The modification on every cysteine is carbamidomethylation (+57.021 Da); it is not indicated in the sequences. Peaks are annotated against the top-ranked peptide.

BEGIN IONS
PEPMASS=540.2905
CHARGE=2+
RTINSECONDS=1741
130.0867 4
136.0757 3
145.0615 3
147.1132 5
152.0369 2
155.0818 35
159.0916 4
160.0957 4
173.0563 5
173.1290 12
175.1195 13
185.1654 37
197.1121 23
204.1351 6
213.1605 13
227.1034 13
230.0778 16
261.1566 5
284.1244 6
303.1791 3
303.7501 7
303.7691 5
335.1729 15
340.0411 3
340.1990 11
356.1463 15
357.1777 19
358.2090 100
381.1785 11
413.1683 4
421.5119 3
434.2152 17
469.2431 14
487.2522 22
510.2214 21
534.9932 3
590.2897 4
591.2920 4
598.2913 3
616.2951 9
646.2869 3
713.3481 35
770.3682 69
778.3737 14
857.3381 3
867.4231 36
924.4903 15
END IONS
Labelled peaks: 147.1132 (y1), 204.1351 (y2), 261.1566 (y3), 358.2090 (y4), 487.2522 (y5), 616.2951 (y6), 713.3481 (y7), 357.1777 (y7^2+), 770.3682 (y8), 867.4231 (y9), 434.2152 (y9^2+), 213.1605 (b2), 130.0867 (y1-NH3), 340.1990 (y4-H2O), 469.2431 (y5-H2O), 185.1654 (a2), 155.0818 (int(PG)), 227.1034 (int(PE)), 284.1244 (int(GPE)), 356.1463 (int(PEE)), 381.1785 (int(PGPE)), 413.1683 (int(GPEE)), 510.2214 (int(PGPEE))
Match: VLPGPEEPGGK (confidence 99%)
Elemental formula: C48H78N12O16
Mass error: +0.5 ppm
Intensity explained: 75%
Cleavages seen: 9 of 10
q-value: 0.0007
Source protein: Nestin (NES, F6YXF3)
Residues: 497-507

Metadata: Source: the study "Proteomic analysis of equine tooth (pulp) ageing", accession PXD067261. In terms of species, the sample is from Equus caballus. Conditions of this sample: material: dental pulp of cheek tooth; extract: guanidine hydrochloride extract. Peptides were generated by digestion with trypsin. MS instrument: Q Exactive HF.